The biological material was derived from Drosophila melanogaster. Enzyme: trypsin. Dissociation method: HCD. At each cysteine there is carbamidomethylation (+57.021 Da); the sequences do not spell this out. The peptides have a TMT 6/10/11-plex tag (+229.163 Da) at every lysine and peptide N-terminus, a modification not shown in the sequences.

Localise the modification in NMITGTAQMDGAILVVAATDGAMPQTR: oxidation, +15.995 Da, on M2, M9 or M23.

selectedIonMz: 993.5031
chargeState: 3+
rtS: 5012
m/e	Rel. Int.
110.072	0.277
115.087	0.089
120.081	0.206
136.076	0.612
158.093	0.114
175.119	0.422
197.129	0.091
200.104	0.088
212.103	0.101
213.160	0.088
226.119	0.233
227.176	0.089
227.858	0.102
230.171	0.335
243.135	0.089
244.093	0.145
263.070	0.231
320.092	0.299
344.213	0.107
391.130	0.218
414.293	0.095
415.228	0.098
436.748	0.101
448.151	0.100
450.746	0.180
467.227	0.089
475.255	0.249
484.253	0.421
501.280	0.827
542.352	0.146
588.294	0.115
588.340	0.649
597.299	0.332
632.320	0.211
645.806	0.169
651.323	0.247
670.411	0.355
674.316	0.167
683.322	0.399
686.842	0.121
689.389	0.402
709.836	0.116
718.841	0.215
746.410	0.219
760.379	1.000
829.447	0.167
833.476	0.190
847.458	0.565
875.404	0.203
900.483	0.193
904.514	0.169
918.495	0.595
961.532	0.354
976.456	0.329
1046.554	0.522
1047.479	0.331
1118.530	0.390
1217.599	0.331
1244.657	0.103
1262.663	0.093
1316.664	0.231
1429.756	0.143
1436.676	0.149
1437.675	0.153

The peptide is NMITGTAQM(ox)DGAILVVAATDGAMPQTR, with the modification on M9. M9 accounts for b3 at 588.340, b6 at 847.458 and b7 at 918.495, which M2 cannot do. Fits M9, not M23: y7 at 760.379, y11 at 1118.530 and y12 at 1217.599.

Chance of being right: 99%
Identified fragments:
158.093	y1-NH3
175.119	y1
200.104	internal AQ
213.160	internal LV
226.119	internal PQ
227.176	internal IL
230.171	tag ion
244.093	internal DGA
263.070	internal M(ox)D
320.092	internal M(ox)DG
344.213	b1
391.130	internal QM(ox)D
448.151	internal QM(ox)DG
475.255	b2
484.253	y4-NH3
501.280	y4
588.340	b3
632.320	y5
689.389	b4
746.410	b5
760.379	y7
829.447	b6-H2O
847.458	b6
875.404	y8
900.483	b7-H2O
918.495	b7
976.456	y9
1046.554	b8
1118.530	y11
1217.599	y12
1316.664	y13
1429.756	y14
1436.676	b12
1437.675	b12 13C